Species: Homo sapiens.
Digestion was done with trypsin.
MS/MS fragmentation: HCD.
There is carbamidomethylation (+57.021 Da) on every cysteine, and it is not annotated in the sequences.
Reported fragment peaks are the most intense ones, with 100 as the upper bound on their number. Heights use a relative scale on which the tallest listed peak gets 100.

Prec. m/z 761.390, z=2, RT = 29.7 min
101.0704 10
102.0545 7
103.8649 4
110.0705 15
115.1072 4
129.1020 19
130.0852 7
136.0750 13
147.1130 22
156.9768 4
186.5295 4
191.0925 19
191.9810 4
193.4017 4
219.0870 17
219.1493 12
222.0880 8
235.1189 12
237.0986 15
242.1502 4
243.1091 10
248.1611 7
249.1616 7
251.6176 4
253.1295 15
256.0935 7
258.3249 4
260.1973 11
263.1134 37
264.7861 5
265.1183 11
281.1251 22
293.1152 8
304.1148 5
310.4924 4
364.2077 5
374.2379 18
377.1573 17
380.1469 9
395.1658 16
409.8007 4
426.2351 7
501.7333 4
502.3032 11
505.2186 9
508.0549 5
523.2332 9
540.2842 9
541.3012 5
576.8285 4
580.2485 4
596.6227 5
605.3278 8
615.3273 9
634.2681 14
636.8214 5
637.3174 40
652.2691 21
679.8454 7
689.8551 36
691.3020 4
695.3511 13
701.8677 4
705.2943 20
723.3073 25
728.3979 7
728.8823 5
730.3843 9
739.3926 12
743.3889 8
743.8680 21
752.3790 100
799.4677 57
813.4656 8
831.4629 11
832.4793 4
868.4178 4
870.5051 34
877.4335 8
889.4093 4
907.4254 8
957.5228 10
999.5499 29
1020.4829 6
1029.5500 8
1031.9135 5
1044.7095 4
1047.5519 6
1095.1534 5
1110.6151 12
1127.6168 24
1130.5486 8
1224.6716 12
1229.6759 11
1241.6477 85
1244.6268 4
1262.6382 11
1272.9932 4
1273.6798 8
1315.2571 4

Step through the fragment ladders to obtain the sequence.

The precursor sits at m/z 761.390 with charge 2+, so the neutral mass is 1520.765 Da.

y ions, from the C-terminus, starting at water plus a proton (19.018):
y1 147.1130: +128.0952 = K
y2 260.1973: +113.0843 = L/I
y3 374.2379: +114.0406 = N
y4 502.3032: +128.0653 = Q
y(n) 799.4677: +297.1645 = residues not identified by this step
y(n) 870.5051: +71.0374 = A
y(n) 999.5499: +129.0448 = E
y(n) 1127.6168: +128.0669 = Q
y(n) 1241.6477: +114.0309 = N
Whole peptide (MH+) minus the last y ion: 280.13 = residues not identified by this step

b series, read from the N-terminus, starting from a proton (1.007):
b(n) 281.1251: +280.1178 = residues not identified by this step
b(n) 395.1658: +114.0407 = N
b(n) 523.2332: +128.0674 = Q
b(n) 652.2691: +129.0359 = E
b(n) 723.3073: +71.0382 = A
b(n) 1020.4829: +297.1756 = residues not identified by this step

Sequence with mass gaps: [gap 280.1178]NQEA[gap 297.1756]QNLK. I and L are not distinguished.

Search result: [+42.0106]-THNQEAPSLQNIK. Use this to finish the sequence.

Gap 280.1178 -> [+42.0106]-TH (280.117)
Gap 297.1756 -> PSL (297.169)
Whole peptide: calculated 1520.758 Da, measured 1520.765.

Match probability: 99%
Interpreted peaks:
147.1130 → y1 +K
260.1973 → y2 +I
374.2379 → y3 +N
502.3032 → y4 +Q
799.4677 → y7 +PSL
870.5051 → y8 +A
999.5499 → y9 +E
1127.6168 → y10 +Q
1241.6477 → y11 +N
689.8551 → y12++ +H
281.1251 → b2 +[+42.0106]-TH
395.1658 → b3 +N
523.2332 → b4 +Q
652.2691 → b5 +E
723.3073 → b6 +A
1020.4829 → b9 +PSL
129.1020 → y1-H2O
130.0852 → y1-NH3
263.1134 → b2-H2O
377.1573 → b3-H2O
505.2186 → b4-H2O
705.2943 → b6-H2O
501.7333 → b9-H2O++
253.1295 → a2
752.3790 → precursor-H2O++
242.1502 → internal-LQ
243.1091 → internal-NQ
426.2351 → internal-PSLQ
101.0704 → imm Q
102.0545 → imm E
110.0705 → imm H